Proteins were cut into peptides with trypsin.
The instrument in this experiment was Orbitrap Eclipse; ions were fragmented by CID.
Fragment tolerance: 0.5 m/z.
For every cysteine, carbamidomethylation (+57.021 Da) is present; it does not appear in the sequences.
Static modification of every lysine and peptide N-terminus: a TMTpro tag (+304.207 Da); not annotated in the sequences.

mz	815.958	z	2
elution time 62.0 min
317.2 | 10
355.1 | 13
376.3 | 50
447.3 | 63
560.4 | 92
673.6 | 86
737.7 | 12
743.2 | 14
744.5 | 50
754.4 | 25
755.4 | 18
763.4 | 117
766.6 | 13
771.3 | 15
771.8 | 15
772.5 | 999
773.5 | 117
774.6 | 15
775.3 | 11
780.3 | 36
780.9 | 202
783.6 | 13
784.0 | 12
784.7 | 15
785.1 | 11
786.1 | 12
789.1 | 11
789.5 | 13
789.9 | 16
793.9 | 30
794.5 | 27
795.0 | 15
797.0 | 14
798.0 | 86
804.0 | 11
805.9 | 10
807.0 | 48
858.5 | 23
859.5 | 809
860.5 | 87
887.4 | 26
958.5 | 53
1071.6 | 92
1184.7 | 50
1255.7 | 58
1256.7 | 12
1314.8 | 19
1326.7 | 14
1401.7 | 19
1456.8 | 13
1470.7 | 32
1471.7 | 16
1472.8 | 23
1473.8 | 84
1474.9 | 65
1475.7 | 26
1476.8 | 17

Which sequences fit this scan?
AAILADPGTAEAAR
ID confidence: 0.99

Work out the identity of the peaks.
772.5 [y8+] | 859.5 [b6+] | 773.5 [y8+ isotope] | 560.4 [b3+] | 1071.6 [y11+] | 860.5 [b6+ isotope] | 673.6 [b4+] | 447.3 [b2+] | 1255.7 [y13+] | 958.5 [y10+] | 744.5 [b5+] | 376.3 [b1+] | 1184.7 [y12+] | 807.0 [prec-H2O++] | 887.4 [y9+] | 754.4 [y8-H2O+] | 1314.8 [b11+] | 1256.7 [y13+ isotope] | 317.2 [y3+]